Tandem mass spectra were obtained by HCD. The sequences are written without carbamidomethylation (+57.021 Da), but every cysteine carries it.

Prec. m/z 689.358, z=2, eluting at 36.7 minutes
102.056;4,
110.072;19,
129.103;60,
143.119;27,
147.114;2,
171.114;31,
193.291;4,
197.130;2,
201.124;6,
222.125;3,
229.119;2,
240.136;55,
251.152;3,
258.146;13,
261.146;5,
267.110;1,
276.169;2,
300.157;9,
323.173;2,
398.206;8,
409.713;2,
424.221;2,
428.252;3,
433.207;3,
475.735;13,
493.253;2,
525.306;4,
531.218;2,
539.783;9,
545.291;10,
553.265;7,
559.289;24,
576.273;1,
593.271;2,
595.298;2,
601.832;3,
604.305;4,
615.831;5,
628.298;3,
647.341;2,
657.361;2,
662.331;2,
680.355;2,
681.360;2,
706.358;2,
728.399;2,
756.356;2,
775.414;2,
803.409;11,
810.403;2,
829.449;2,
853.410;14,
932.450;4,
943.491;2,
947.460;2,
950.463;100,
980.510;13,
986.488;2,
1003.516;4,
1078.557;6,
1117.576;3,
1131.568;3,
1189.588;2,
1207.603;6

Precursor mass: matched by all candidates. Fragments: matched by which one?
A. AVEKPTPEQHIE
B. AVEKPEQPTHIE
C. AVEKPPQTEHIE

Answer: C

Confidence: near certain, 99%
Ion assignments: 102.056 (E immonium); 110.072 (H immonium); 143.119 (a2); 171.114 (b2); 201.124 (internal VE-CO); 229.119 (internal VE); 240.136 (internal EK-H2O); 251.152 (internal HI); 258.146 (internal EK); 261.146 (y2); 267.110 (internal EH); 300.157 (b3); 323.173 (internal PPQ); 398.206 (y3); 424.221 (internal PPQT); 428.252 (b4); 475.735 (y8++); 525.306 (b5); 539.783 (y9++); 553.265 (internal PPQTE); 559.289 (b10++); 593.271 (internal PQTEH); 595.298 (y10-H2O++); 604.305 (y10++); 615.831 (b11++); 628.298 (y5); 680.355 (precursor-H2O++); 706.358 (internal PQTEHI); 756.356 (y6); 853.410 (y7); 932.450 (y8-H2O); 950.463 (y8); 980.510 (b9); 1078.557 (y9); 1117.576 (b10); 1189.588 (y10-H2O); 1207.603 (y10)